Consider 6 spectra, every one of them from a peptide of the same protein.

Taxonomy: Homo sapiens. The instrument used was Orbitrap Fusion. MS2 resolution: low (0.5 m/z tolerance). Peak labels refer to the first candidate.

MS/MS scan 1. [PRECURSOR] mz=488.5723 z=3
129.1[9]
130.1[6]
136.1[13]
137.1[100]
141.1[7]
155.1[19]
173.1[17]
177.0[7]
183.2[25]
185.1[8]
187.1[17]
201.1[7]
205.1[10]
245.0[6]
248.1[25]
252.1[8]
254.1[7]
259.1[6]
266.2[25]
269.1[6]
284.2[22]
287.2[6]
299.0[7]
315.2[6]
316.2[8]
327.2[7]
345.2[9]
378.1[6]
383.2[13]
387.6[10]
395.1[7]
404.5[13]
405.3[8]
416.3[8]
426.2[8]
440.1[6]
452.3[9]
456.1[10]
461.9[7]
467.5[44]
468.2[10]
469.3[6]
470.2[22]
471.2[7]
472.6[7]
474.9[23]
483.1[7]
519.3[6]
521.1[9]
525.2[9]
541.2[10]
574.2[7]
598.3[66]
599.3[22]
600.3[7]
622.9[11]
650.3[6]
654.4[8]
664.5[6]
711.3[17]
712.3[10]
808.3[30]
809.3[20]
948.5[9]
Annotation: y1-H2O 137.1 | y1 155.1 | a2 177.0 | b2-H2O 187.1 | b2 205.1 | y2-H2O 266.2 | y2 284.2 | y8 2+ 404.5 | y4 470.2 | y4 13C 471.2 | y5 541.2 | y6 598.3 | y6 13C 599.3 | y7 711.3 | y7 13C 712.3 | y8 808.3 | y8 13C 809.3
Proposed sequence: M(+15.99)GGEEK(+8.01)PIGAGEEK(+8.01)
Certainty: confident, 99%
Other contenders: -

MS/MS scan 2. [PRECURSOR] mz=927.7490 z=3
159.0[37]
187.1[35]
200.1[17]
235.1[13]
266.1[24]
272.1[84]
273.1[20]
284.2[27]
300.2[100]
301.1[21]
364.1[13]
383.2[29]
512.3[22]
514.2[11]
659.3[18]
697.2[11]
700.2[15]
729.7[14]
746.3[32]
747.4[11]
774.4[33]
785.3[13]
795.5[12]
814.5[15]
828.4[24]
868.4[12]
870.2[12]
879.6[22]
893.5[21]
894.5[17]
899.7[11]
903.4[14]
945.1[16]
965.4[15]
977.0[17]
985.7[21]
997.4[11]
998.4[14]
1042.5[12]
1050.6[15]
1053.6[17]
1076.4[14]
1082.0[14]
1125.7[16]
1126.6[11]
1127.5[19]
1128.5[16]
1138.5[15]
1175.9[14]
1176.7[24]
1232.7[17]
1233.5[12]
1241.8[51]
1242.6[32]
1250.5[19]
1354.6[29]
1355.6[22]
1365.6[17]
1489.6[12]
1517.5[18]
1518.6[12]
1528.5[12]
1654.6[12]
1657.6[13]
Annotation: immonium W 159.0 | a2 272.1 | y2 284.2 | b2 300.2 | y3 383.2 | y4 512.3 | b4-H2O 514.2 | y5 659.3 | y6 746.3 | y6 13C 747.4 | b14 2+ 879.6 | y7 893.5 | b15 2+ 945.1 | y16 2+ 1053.6 | y17 2+ 1082.0 | y18 2+ 1125.7 | b9 1127.5 | b9 13C 1128.5 | y9 1138.5 | y19 2+ 1175.9 | y20-H2O 2+ 1232.7 | y20 2+ 1241.8 | y10-NH3 1250.5 | y11 1354.6 | y11 13C 1355.6 | y12 1517.5 | y12 13C 1518.6 | y13 1654.6
Proposed sequence: LWMTSGHWQHYSENMFSFEVEK(+8.01)
Certainty: confident, 99%
Other contenders: -

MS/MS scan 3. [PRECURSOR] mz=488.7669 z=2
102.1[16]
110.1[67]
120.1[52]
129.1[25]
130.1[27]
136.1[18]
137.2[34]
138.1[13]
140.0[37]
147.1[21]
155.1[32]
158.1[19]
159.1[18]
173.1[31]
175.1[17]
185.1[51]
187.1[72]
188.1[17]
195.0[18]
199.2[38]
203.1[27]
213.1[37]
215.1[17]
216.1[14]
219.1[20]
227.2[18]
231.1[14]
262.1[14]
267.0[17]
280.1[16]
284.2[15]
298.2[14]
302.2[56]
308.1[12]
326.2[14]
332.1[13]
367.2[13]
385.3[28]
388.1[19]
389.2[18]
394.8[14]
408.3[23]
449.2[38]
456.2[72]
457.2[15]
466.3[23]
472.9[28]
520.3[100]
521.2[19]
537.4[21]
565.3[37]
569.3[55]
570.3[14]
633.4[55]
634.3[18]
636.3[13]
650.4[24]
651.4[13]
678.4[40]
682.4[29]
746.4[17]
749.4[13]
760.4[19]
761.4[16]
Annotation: a1 102.1 | immonium F 120.1 | y1-H2O 137.2 | y1 155.1 | a2 203.1 | b2-H2O 213.1 | b2 231.1 | y2-H2O 284.2 | y2 302.2 | b3-H2O 326.2 | y3 449.2 | y4 520.3 | y4 13C 521.2 | y5 633.4 | y5 13C 634.3 | y6 746.4
Proposed sequence: ETLLAM(+15.99)FK(+8.01)
Certainty: confident, 99%
Other contenders: -

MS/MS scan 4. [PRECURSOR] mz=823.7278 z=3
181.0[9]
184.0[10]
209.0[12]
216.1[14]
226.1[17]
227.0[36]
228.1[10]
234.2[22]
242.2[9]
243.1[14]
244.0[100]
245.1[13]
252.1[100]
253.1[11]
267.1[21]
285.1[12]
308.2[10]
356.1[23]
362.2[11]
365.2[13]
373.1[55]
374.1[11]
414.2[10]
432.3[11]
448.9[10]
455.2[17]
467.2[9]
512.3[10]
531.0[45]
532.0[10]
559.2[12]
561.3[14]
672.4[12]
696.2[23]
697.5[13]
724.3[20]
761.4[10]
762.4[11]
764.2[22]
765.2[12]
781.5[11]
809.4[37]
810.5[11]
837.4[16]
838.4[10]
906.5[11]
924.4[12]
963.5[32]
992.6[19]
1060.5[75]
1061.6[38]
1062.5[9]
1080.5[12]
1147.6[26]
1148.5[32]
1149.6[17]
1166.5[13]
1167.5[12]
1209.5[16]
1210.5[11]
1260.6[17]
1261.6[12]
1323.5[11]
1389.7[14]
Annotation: a2 216.1 | b2-H2O 226.1 | b2-NH3 227.0 | y2-H2O 234.2 | b2 244.0 | y2 252.1 | b3-NH3 356.1 | y3 365.2 | b3 373.1 | b3 13C 374.1 | y4 512.3 | y9 2+ 531.0 | b11-H2O 2+ 696.2 | y13 2+ 764.2 | y14 2+ 837.4 | y7 906.5 | y8 963.5 | y16 2+ 992.6 | y9 1060.5 | y9 13C 1061.6 | b8 1080.5 | y10 1147.6 | b9 1209.5 | b9 13C 1210.5 | y11 1260.6 | y11 13C 1261.6 | y12 1389.7
Proposed sequence: DQELYFFHELSPGSC(+57.02)FFLPK(+8.01)
Certainty: confident, 99%
Other contenders: -

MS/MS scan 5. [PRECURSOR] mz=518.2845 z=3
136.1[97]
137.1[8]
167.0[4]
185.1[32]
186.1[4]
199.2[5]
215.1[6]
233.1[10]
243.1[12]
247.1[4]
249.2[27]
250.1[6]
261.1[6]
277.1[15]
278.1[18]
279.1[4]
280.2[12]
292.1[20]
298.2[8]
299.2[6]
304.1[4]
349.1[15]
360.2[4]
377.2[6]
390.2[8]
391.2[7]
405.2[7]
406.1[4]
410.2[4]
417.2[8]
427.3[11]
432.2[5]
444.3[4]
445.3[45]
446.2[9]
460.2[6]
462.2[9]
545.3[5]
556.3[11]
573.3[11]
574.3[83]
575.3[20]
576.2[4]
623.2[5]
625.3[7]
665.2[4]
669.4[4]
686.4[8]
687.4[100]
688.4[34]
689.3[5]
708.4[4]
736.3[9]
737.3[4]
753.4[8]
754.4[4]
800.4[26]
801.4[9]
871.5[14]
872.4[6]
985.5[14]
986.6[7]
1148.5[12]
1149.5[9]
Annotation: immonium Y 136.1 | y1-H2O 167.0 | y1 185.1 | y2-H2O 280.2 | b3 292.1 | y2 298.2 | b4 405.2 | y3-H2O or y7-H2O 2+ 427.3 | y3 445.3 | y3 13C 446.2 | y4-H2O 556.3 | y4 574.3 | y4 13C 575.3 | b6-NH3 665.2 | y5-H2O 669.4 | y5 687.4 | y5 13C 688.4 | b7-NH3 736.3 | b7-NH3 13C 737.3 | b7 753.4 | b7 13C 754.4 | y6 800.4 | y6 13C 801.4 | y7 871.5 | y7 13C 872.4 | y8 985.5 | y8 13C 986.6 | y9 1148.5 | y9 13C 1149.5
Proposed sequence: GAYIYNALIEFIR(+10.01)
Certainty: confident, 99%
Other contenders: -

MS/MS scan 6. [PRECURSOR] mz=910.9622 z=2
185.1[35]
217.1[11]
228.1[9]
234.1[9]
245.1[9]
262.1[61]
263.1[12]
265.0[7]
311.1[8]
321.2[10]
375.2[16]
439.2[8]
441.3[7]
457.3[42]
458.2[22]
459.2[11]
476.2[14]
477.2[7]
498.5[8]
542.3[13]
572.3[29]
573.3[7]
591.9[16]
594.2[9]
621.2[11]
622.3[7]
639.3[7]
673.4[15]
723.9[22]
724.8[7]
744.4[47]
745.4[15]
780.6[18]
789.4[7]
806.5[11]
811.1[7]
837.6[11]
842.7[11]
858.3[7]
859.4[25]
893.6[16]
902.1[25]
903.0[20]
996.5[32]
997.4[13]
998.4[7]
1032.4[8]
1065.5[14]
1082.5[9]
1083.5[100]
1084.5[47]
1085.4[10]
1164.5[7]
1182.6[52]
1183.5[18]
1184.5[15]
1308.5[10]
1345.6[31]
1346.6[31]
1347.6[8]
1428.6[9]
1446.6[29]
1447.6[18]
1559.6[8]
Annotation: y1 185.1 | a2 234.1 | b2-NH3 245.1 | b2 262.1 | y2 321.2 | b3 375.2 | y3-H2O 439.2 | y3 457.3 | b4 476.2 | y9 2+ 542.3 | y4 572.3 | y4 13C 573.3 | y10 2+ 591.9 | b5-H2O 621.2 | b5 639.3 | y11 2+ 673.4 | y12 2+ 723.9 | y6 744.4 | y6 13C 745.4 | y13 2+ 780.6 | y14 2+ 837.6 | y7 859.4 | prec-H2O 2+ 902.1 | y8 996.5 | y8 13C 997.4 | y9-H2O 1065.5 | y9 1083.5 | y9 13C 1084.5 | y10-H2O 1164.5 | y10 1182.6 | y10 13C 1183.5 | y11 1345.6 | b12-H2O 1346.6 | b12-H2O 13C 1347.6 | y12-H2O 1428.6 | y12 1446.6 | y12 13C 1447.6 | y13 1559.6
Proposed sequence: FNLTYVSHDGDDK(+8.01)K(+8.01)R(+10.01)
Certainty: confident, 99%
Other contenders: -

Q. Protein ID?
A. Threonine--tRNA ligase 1, cytoplasmic (TARS1, P26639).

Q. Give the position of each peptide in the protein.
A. MGGEEKPIGAGEEK (13-26), ETLLAMFK (224-231), DQELYFFHELSPGSCFFLPK (329-348), GAYIYNALIEFIR (349-361), LWMTSGHWQHYSENMFSFEVEK (382-403), FNLTYVSHDGDDKKR (571-585).

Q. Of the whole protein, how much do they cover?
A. Residue count: 92 covered of 723 total (13%).